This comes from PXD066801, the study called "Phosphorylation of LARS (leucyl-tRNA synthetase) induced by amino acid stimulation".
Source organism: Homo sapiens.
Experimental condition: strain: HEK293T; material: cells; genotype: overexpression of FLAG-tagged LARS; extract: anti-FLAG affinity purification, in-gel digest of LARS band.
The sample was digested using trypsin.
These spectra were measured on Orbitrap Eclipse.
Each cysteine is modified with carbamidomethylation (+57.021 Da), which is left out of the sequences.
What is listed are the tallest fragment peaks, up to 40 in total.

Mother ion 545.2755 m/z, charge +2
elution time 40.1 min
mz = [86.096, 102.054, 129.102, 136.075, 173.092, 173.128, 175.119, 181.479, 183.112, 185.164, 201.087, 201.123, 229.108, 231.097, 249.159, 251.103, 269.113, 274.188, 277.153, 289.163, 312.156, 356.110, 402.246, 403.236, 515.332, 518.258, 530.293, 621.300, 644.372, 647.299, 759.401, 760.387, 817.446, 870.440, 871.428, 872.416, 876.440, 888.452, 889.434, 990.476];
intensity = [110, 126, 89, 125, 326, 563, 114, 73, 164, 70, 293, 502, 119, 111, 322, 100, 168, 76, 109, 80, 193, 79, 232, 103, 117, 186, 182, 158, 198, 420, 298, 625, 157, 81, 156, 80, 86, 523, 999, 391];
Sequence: VTELEDEVR (0.99)
Chemical formula: C45H76N12O19 | Calculated monoisotopic mass: 1088.5350 Da | Explained intensity: 55% | Cleavages seen: 8 of 8 | From protein: WD repeat-containing protein 18 (WDR18, Q9BV38) | Taxon: Homo sapiens | Precursor neutral mass: 1088.536 Da
Labelled peaks: 889.434 -> y7, 760.387 -> y6, 173.128 -> a2, 201.123 -> b2, 647.299 -> y5, 990.476 -> y8, 312.156 -> b3-H2O, 518.258 -> y4, 183.112 -> b2-H2O, 871.428 -> y7-H2O, 102.054 -> immonium E, 175.119 -> y1, 231.097 -> int. TE, 86.096 -> immonium L/I, 403.236 -> y3, 872.416 -> y7-NH3, 274.188 -> y2